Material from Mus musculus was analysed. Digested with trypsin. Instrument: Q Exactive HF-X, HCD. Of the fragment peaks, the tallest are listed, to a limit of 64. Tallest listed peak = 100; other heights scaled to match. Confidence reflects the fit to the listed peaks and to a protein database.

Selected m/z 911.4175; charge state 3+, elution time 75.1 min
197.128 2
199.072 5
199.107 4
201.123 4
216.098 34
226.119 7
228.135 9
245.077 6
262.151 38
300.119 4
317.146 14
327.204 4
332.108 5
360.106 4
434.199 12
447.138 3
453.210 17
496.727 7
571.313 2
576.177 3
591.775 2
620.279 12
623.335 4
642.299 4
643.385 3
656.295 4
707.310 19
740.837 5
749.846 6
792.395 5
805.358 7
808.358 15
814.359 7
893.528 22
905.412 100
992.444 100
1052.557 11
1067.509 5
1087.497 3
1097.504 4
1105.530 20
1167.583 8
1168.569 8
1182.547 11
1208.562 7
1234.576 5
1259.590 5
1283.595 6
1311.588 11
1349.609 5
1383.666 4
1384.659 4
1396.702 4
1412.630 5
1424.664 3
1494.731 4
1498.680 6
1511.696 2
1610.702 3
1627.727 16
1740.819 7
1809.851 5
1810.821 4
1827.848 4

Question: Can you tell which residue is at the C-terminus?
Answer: R = arginine.

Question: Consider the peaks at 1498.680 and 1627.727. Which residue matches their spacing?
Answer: With a residue mass of 129.043, glutamate (E) matches the gap of 129.047.

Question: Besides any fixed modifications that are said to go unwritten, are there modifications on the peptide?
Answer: None to report.

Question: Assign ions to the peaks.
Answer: 199.07 is b2-NH3, 199.11 is int. TP, 201.12 is int. IS, 216.10 is b2, 226.12 is int. PQ, 245.08 is int. DE, 262.15 is y2, 300.12 is b3-NH3, 317.15 is b3, 332.11 is int. DTD, 360.11 is int. DDE, 434.20 is y4, 447.14 is int. DTDD, 453.21 is y8++, 496.73 is y9++, 620.28 is y5, 623.34 is int. PQLHF, 707.31 is y6, 740.84 is b13-H2O++, 749.85 is b13++, 792.40 is b7, 805.36 is b14-H2O++, 808.36 is y7, 814.36 is b14++, 905.41 is y8, 992.44 is y9, 1052.56 is b9, 1105.53 is y10, 1167.58 is b10, 1208.56 is y21++, 1234.58 is y11, 1349.61 is y12, 1383.67 is b12, 1384.66 is b12 13C, 1498.68 is b13, 1610.70 is b14-NH3, 1627.73 is b14, 1740.82 is b15, 1809.85 is b16-H2O, 1810.82 is b16-NH3, 1827.85 is b16

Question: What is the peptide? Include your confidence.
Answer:
1) SQTPQLHFLDTDDEISPTSWGDSR, firm, 99%

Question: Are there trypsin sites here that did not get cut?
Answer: It has none.

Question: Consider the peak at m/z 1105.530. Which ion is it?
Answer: The ion y10 gives the peak at m/z 1105.530; it corresponds to the last 10 residues (ISPTSWGDSR), charge 1+.